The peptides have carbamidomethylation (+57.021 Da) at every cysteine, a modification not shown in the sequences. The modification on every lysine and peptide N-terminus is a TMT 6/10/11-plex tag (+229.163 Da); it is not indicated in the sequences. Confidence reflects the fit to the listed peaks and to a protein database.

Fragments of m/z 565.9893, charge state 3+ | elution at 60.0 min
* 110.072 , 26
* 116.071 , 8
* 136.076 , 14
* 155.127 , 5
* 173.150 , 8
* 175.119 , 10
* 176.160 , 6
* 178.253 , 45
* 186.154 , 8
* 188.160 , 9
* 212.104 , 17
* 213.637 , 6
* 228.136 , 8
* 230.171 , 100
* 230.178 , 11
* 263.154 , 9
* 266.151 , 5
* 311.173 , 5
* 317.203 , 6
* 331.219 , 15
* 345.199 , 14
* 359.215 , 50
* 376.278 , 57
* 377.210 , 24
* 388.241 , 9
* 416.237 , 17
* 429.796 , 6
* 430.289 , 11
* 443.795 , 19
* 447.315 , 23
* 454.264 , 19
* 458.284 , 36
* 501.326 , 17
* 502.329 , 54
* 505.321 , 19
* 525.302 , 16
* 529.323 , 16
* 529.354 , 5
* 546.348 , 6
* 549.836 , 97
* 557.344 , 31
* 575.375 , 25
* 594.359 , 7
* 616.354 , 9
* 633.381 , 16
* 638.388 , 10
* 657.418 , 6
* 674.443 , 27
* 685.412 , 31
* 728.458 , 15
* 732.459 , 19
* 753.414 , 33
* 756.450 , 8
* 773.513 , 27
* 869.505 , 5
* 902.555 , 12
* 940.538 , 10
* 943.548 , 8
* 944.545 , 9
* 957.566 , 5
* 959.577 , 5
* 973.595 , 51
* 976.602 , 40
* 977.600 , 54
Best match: SHALDPNVQEK (prob. 0.99)
Theoretical neutral mass: 1694.9357 Da | Error: +6.1 ppm | Cleavages seen: 8 of 10 | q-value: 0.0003 | Precursor neutral mass: 1694.946 Da
Labelled peaks: 110.072 is Imm-H | 230.171 is whole tag | 263.154 is b3²⁺ | 311.173 is internal PNV | 317.203 is b1 | 376.278 is y1 | 377.210 is b5²⁺ | 454.264 is b2 | 505.321 is y2 | 525.302 is b3 | 616.354 is y3-NH3 | 633.381 is y3 | 638.388 is b4 | 753.414 is b5 | 943.548 is y6 | 944.545 is y6 13C

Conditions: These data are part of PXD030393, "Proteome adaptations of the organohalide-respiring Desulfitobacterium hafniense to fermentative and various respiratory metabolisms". The origin of the sample is Desulfitobacterium hafniense DCB-2. Recorded for this sample: strain: DCB-2; material: cells; extract: OFF-Gel peptide fraction; fraction: 05. Enzyme: trypsin. Instrument: Orbitrap Fusion Lumos (fragmentation by HCD).